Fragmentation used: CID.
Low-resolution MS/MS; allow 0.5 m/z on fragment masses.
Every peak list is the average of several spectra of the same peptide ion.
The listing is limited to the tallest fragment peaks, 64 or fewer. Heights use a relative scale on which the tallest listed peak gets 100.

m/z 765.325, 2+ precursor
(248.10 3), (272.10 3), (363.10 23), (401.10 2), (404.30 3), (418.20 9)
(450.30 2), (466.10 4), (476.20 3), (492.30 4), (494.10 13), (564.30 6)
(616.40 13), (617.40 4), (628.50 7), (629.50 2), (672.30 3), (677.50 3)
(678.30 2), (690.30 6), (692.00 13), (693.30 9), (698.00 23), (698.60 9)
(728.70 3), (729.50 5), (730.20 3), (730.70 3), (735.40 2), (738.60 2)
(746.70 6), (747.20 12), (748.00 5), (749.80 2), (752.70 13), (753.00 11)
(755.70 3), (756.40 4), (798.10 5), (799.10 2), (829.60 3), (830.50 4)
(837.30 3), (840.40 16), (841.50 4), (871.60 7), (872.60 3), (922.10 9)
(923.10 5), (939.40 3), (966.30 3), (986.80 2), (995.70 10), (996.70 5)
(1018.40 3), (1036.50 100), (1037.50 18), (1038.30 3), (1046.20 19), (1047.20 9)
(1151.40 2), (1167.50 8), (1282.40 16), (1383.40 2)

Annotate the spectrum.
1036.50: y9, 363.10: b3, 1037.50: y9 isotope, 1282.40: b11, 840.40: y7, 494.10: b4, 693.30: y6, 1167.50: y10, 690.30: b6, 564.30: y5, 756.40: prec-H2O 2+, 841.50: y7 isotope, 466.10: a4, 1018.40: y9-H2O, 837.30: b7, 939.40: y8, 966.30: b8, 476.20: b4-H2O, 672.30: b6-H2O, 450.30: y4, 1383.40: b12, 1151.40: b10

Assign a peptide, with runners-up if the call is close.
SC(cam)DMPVFENAMTK - very high, 99%

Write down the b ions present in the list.
b3, b4, b6, b7, b8, b10, b11 and b12.